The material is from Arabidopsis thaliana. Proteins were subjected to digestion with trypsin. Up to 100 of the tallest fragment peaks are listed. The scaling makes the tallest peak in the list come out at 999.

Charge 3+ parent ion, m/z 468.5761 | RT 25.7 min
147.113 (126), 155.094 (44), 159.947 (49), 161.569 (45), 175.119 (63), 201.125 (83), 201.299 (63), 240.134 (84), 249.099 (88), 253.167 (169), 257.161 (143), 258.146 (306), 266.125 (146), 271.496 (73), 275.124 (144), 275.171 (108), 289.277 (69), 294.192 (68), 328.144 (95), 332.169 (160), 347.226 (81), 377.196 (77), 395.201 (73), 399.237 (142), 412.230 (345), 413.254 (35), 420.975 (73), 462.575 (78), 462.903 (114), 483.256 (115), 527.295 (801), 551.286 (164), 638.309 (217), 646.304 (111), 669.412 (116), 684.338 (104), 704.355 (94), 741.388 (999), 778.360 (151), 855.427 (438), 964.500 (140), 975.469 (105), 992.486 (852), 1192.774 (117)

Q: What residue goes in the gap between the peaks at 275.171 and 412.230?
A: Taking the difference yields 137.059, in agreement with histidine (H), residue mass 137.059.

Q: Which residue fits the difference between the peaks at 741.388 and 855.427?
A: Observed difference: 114.039. Matching residue: asparagine (N). Residue mass: 114.043.

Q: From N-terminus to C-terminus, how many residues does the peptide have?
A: The peptide is 11 residues long.

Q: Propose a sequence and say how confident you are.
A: LREQVDNHHQK (secure, 99%)

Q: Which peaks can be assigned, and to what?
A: 147.11 is y1; 253.17 is b2-NH3; 257.16 is y2-H2O; 258.15 is y2-NH3; 266.13 is int HQ; 275.12 is int HH; 275.17 is y2; 332.17 is y5^2; 395.20 is y3-NH3; 399.24 is b3; 412.23 is y3; 462.58 is precursor-H2O^3; 462.90 is precursor-NH3^3; 527.30 is b4; 646.30 is y5-NH3; 741.39 is b6; 778.36 is y6; 855.43 is b7; 964.50 is a8; 975.47 is b8-NH3; 992.49 is b8

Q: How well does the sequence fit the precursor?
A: The m/z should be 468.5761 in theory, so the error is -0.1 ppm.

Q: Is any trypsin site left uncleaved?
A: 1 left uncut: after R2.

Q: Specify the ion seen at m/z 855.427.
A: m/z 855.427 is assigned as b7, that is, the first 7 residues (LREQVDN), charge 1+.

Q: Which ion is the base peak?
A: The signal at m/z 741.388 corresponds to b6, namely the first 6 residues (LREQVD), charge 1+.